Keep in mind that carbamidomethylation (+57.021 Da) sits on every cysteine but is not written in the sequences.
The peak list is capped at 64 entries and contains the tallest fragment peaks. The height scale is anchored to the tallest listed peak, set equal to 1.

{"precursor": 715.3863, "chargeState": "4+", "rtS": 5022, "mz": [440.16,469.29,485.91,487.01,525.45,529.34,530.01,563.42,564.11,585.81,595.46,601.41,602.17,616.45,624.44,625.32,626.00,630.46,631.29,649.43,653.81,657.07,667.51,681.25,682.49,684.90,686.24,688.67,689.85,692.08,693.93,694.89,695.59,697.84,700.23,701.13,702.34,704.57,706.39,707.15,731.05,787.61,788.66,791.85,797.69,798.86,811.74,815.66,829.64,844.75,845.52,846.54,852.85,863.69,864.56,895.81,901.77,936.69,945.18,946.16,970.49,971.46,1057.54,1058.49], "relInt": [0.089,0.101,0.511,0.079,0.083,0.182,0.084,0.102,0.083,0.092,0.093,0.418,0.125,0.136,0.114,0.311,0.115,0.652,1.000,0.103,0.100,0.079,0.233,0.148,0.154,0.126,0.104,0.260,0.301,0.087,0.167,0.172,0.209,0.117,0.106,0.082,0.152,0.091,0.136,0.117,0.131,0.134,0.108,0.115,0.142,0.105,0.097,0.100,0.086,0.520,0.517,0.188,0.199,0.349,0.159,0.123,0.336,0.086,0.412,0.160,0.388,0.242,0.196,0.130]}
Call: RIVEHTGELTLPNLDLSPYQLFFR, probability 90%
Mods: none | Molecular formula: C132H204N34O37 | Precursor error: +1.2 ppm | Intensity explained: 36% | Measured neutral mass: 2857.516 Da
Assignments:
mz,ion
469.29,y3
485.91,y7^2+
601.41,b16^3+
625.32,b11^2+
630.46,b17^3+
731.05,b13^2+
787.61,b14^2+
844.75,b15^2+
901.77,b16^2+ or y23^3+
945.18,b17^2+
970.49,y7
971.46,y7 M+1
1057.54,y8
1058.49,y8 M+1

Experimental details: Proteolysis: trypsin. Spectra were acquired by CID fragmentation. Low-resolution MS/MS; allow 0.5 m/z on fragment masses.